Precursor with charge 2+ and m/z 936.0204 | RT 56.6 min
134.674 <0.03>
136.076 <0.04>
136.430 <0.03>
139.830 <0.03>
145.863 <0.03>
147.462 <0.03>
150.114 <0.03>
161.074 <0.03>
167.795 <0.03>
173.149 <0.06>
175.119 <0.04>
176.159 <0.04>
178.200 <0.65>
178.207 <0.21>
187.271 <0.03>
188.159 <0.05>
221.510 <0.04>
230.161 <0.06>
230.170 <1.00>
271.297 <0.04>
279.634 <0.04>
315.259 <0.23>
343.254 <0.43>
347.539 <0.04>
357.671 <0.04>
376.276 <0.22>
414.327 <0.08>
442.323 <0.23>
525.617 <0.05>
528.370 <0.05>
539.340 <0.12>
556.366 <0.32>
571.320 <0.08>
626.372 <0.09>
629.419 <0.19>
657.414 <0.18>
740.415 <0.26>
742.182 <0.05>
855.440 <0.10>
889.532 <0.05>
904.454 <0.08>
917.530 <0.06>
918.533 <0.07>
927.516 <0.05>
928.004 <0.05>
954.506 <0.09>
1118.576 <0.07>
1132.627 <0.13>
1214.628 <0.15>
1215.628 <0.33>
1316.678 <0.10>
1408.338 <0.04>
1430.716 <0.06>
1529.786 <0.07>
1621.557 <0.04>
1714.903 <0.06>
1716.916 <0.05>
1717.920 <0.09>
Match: (tmt)-LVNTPYVDNSYK(tmt) [99%]
PTMs: a TMT 6/10/11-plex tag on the N-terminus and a TMT 6/10/11-plex tag on K12 | Elemental formula: C80[13C]8H137N17[15N]2O25 | Theoretical neutral mass: 1870.0242 Da | Matched intensity: 57% | Protein match: Serine beta-lactamase-like protein LACTB, mitochondrial (Lactb, Q9EP89) | Location: 387-398 | Organism: Mus musculus | Neutral mass: 1870.026 Da
Marked peaks: 136.076 = imm(Y), 230.170 = intact tag, 315.259 = a1, 343.254 = b1, 376.276 = y1, 414.327 = a2, 442.323 = b2, 528.370 = a3, 539.340 = y2, 556.366 = b3, 626.372 = y3, 629.419 = a4, 657.414 = b4, 740.415 = y4, 855.440 = y5, 889.532 = a6, 917.530 = b6, 918.533 = b6 iso1, 954.506 = y6, 1214.628 = y8

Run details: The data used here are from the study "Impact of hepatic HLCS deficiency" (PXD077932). Sample source (organism): Mus musculus. The sample: run type: fraction series; material: liver; genotype: Hlcs floxed; time: 24 h fasted; tmt mix: eGFP-injected control and iCre-injected Hlcs liver knockout; fraction: 8. Protein cleavage by trypsin. The instrument was Orbitrap Fusion Lumos, and the fragmentation method was HCD.